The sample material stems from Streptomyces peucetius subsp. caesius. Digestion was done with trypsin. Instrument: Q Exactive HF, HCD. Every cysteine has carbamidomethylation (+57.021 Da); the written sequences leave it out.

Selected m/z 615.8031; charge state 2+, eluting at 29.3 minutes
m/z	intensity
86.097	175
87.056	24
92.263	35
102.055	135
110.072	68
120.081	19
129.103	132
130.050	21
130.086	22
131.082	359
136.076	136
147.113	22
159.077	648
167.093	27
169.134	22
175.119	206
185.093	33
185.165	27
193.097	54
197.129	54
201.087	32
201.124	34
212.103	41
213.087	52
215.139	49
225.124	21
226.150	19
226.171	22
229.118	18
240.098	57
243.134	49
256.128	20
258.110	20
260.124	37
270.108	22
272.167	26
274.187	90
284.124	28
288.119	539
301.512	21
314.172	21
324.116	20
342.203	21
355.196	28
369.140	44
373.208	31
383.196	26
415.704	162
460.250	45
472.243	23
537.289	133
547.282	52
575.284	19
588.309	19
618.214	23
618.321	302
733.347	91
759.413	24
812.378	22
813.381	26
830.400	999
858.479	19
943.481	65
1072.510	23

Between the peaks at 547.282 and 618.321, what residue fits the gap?
The residue mass of alanine (A) is 71.037, which matches the gap of 71.039.

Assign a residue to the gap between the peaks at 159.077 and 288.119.
The separation is 129.042, consistent with glutamate (E) at residue mass 129.043.

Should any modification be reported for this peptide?
Modifications to report: none.

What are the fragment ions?
y1 175.119 | y4 460.250 | y5 547.282 | y6 618.321 | y7 733.347 | y8 830.400 | y8++ 415.704 | y9 943.481 | y9++ 472.243 | b2 159.077 | b3 288.119 | y8-NH3 813.381 | b3-H2O 270.108 | b4-H2O 383.196 | a2 131.082 | a3 260.124 | internal-PD-CO 185.093 | internal-AE 201.087 | internal-VE-CO 201.124 | internal-PD 213.087 | internal-EL-CO 215.139 | internal-EL-H2O 225.124 | internal-VE 229.118 | internal-EL 243.134 | internal-PDA 284.124 | internal-AEL 314.172 | immonium L/I 86.097 | immonium E 102.055

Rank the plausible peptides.
SAELPDASGVER - near certain

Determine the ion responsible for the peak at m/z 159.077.
You are looking at b2 at m/z 159.077, which corresponds to the first 2 residues (SA), charge 1+.

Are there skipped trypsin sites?
No missed cleavages.

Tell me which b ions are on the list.
b2 and b3.